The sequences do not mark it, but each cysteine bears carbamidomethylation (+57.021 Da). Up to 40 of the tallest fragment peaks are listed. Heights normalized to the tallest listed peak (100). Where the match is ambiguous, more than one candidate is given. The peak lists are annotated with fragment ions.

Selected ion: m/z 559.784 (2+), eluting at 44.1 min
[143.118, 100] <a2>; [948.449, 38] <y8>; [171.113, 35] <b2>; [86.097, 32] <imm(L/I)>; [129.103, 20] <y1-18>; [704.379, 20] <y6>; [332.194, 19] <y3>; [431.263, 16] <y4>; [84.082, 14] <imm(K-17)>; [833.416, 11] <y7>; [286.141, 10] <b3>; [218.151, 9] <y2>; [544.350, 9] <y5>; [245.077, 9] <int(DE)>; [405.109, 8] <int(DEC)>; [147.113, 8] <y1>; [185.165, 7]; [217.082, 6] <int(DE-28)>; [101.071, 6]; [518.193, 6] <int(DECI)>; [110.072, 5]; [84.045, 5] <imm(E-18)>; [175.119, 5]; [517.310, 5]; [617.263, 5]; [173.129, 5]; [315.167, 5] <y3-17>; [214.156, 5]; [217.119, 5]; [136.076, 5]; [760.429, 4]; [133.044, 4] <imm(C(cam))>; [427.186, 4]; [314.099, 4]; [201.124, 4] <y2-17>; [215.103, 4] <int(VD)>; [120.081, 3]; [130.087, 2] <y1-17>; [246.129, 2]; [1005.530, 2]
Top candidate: AVDECIVNAK
Match confidence: very strong
Chemical formula: C46H79N13O17S; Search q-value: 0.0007

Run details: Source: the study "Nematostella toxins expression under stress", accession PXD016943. Sample species: Nematostella vectensis. Sample conditions: material: whole polyps (3 females pooled); strain: North Carolina population; treatment: control (20 °C, normal conditions). Proteolysis was carried out with trypsin. Run on Q Exactive, fragmented with HCD.